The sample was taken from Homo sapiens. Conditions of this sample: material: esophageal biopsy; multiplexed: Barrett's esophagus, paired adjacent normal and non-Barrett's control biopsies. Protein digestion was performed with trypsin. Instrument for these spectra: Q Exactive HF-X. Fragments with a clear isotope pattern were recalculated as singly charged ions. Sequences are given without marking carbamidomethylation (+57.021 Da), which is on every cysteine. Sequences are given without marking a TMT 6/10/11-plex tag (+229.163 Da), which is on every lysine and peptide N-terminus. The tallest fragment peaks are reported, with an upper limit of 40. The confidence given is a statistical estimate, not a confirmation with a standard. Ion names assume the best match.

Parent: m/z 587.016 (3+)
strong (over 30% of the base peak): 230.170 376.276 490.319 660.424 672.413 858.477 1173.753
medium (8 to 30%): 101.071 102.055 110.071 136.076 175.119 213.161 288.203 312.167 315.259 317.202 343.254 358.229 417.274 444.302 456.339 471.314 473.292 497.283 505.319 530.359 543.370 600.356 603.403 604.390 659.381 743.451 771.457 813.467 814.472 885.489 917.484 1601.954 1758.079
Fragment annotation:
- y1 +K, 376.276
- y2 +N, 490.319
- y3 +L, 603.403
- y4 +G, 660.424
- b1 +L, 343.254
- b2 +T, 444.302
- b3 +V, 543.370
- b4 +E, 672.413
- b5 +A, 743.451
- b6 +D, 858.477
- y2-NH3, 473.292
- y5-NH3, 771.457
- a1, 315.259
- imm. Q, 101.071
- imm. E, 102.055
- intact tag, 230.170
Leading candidate: LTVEADLQGLNK
Posterior probability: 99%
Elemental formula: C72[13C]8H137N17[15N]2O24; Calculated mass: 1758.0293 Da; Intensity explained: 55%; Backbone bonds with an ion: 10 of 11; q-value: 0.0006; Protein match: Keratin, type I cytoskeletal 20 (KRT20, P35900); Location: 167-178; Species: Homo sapiens; Residues the ladder does not order: L7-Q8